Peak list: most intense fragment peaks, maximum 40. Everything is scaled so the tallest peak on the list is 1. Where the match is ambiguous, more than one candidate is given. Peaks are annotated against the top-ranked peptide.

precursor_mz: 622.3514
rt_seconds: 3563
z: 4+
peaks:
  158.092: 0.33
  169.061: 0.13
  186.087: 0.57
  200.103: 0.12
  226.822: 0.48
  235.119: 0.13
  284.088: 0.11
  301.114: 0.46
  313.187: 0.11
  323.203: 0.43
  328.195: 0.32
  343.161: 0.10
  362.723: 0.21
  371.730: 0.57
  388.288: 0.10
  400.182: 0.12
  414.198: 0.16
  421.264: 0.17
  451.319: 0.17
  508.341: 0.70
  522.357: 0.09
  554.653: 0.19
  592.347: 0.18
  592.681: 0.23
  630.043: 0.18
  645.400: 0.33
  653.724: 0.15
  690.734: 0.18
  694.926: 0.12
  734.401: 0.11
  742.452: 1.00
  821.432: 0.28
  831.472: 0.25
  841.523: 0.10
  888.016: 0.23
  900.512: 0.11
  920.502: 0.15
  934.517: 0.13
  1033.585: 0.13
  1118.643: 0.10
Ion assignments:
m/z 158.092: a2
m/z 169.061: b2-17
m/z 186.087: b2
m/z 200.103: int. QA
m/z 235.119: int. PH
m/z 284.088: b3-17
m/z 301.114: b3
m/z 313.187: int. QAI
m/z 323.203: y3(2+)
m/z 343.161: int. DVQ
m/z 371.730: y4(2+)
m/z 400.182: b4
m/z 414.198: int. ADVQ
m/z 421.264: y5(2+)
m/z 451.319: y1
m/z 508.341: y2
m/z 554.653: y10(3+)
m/z 592.347: y11(3+)
m/z 592.681: y11(3+)+i
m/z 630.043: y12(3+)
m/z 645.400: y3
m/z 653.724: y13(3+)
m/z 694.926: y7(2+)
m/z 734.401: int. ADK[+304.2071]D
m/z 742.452: y4
m/z 831.472: y10(2+)
m/z 841.523: y5
m/z 888.016: y11(2+)
ID: NADVQAIISADK[+304.2071]DVPHGK[+304.2071] [99%]
Monoisotopic mass: 2485.3786 Da
Mass error: -0.8 ppm
Share of listed intensity explained: 77%
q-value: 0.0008
Observed mass: 2485.376 Da
Residues whose order the peaks leave open: N1-A2, S9-D11, K12-D13

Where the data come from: enzyme=trypsin. The mass spectrometer used for acquisition was Orbitrap Fusion Lumos.